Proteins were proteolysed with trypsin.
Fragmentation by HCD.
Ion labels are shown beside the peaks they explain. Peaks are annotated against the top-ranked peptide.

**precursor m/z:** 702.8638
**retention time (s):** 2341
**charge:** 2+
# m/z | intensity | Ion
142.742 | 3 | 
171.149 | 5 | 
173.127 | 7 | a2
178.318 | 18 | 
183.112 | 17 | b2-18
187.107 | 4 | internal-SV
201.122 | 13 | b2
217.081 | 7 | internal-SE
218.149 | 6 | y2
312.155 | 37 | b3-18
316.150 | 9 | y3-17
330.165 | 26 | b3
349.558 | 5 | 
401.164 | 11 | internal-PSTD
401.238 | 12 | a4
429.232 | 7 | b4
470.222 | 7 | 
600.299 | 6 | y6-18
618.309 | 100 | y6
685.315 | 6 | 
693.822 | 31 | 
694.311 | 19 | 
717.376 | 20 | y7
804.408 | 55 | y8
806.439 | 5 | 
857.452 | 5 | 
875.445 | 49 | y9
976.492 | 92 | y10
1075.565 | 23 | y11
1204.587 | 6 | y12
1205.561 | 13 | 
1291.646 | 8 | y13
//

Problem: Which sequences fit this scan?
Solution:
1. LSEVTASVPSTDAK, 99%

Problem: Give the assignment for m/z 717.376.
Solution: m/z 717.376 is y7: the last 7 residues (VPSTDAK), charge 1+.